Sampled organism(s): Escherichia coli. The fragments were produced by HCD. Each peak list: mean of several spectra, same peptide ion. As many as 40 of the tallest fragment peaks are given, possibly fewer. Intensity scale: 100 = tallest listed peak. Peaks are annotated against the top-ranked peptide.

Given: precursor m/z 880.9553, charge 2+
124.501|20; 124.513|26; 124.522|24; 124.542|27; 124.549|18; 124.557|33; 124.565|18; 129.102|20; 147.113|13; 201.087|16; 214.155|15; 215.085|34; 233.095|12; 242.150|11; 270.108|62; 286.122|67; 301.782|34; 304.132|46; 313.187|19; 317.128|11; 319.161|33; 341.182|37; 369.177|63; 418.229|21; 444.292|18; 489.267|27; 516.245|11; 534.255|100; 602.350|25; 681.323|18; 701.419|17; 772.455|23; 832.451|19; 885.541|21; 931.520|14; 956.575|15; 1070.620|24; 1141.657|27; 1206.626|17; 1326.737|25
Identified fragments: 147.113 y1, 319.161 y3, 418.229 y4, 489.267 y5, 602.350 y6, 701.419 y7, 772.455 y8, 885.541 y9, 956.575 y10, 1070.620 y11, 1141.657 y12, 1326.737 y14, 233.095 b2, 304.132 b3, 129.102 y1-H2O, 215.085 b2-H2O, 286.122 b3-H2O, 317.128 MGQ internal
Putative IDs:
#1 MTAMGQANALAVLAVGDK [confident]
PTMs: none | Theoretical neutral mass: 1759.8961 Da | Backbone bonds with an ion: 14 of 17 | Taxon: Escherichia coli